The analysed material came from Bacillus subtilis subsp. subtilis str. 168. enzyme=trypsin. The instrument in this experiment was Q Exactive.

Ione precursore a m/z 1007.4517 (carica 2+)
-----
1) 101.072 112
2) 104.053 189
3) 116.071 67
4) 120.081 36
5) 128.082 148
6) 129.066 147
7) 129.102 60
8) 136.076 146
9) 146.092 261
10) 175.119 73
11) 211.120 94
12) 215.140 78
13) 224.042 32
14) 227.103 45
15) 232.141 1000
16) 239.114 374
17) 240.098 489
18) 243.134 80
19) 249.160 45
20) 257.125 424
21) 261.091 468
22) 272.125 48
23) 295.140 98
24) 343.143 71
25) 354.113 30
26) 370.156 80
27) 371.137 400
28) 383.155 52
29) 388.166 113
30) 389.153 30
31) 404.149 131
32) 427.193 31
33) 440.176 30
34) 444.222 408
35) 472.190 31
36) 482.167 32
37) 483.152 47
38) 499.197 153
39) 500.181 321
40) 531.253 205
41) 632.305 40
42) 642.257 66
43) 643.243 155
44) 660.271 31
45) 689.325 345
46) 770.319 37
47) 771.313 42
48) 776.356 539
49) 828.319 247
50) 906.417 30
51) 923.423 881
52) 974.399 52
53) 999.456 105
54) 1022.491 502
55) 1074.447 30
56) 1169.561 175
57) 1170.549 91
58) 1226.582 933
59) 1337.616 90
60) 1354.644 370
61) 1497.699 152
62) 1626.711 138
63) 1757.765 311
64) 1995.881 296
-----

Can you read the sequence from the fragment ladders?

The precursor ion (m/z 1007.4517, charge 2+) has a neutral mass of 2012.889 Da.

y series | from C-terminus | start H2O + H+ (19.018):
y1 175.119: +156.101 = R
y2 232.141: +57.022 = G
y4 444.222: +212.081 = possibly D + P (order not shown)
y5 531.253: +87.031 = S
y6 632.305: +101.052 = T
y7 689.325: +57.020 = G
y8 776.356: +87.031 = S
y9 923.423: +147.067 = F
y10 1022.491: +99.068 = V
y11 1169.561: +147.070 = F
y12 1226.582: +57.021 = G
y13 1354.644: +128.062 = Q
y14 1497.699: +143.055 = E(+14.02)
What is left from the last y ion to MH+: 516.20 = a stretch of undetermined residues

For the b series, read from the N-terminus and start from a proton (1.007):
b2 257.125: +256.118 = maybe Q + Q
b3 388.166: +131.041 = M
b? 660.271: +272.105 = a stretch of undetermined residues

Between the cleavages of b 388.166 and y 1497.699, by the precursor mass: 129.04 = E

Reading, N- to C-terminus: [gap 256.118]MEE[+14.0157]QGFVFSGTS[gap 212.081]GR (unresolved stretches are given as masses).

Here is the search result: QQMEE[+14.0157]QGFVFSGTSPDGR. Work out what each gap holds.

QQ weighs 256.117, for the gap of 256.118.
PD weighs 212.080, for the gap of 212.081.
Its calculated mass is 2012.890 Da, and the precursor gives 2012.889.

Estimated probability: 0.90
Peaks accounted for: 101.072 is a1; 104.053 is imm. M; 120.081 is imm. F; 175.119 is y1; 232.141 is y2; 239.114 is b2-H2O; 240.098 is b2-NH3; 257.125 is b2; 261.091 is ME internal; 272.125 is E[+14.0157]Q internal; 370.156 is b3-H2O; 371.137 is b3-NH3; 388.166 is b3; 404.149 is MEE[+14.0157] internal; 427.193 is y4-NH3; 444.222 is y4; 499.197 is b4-H2O; 500.181 is b4-NH3; 531.253 is y5; 632.305 is y6; 642.257 is b5-H2O; 643.243 is b5-NH3; 660.271 is b5; 689.325 is y7; 770.319 is b6-H2O; 776.356 is y8; 828.319 is b7-NH3; 923.423 is y9; 974.399 is b8-H2O; 1022.491 is y10; 1169.561 is y11; 1226.582 is y12; 1337.616 is y13-NH3; 1354.644 is y13; 1497.699 is y14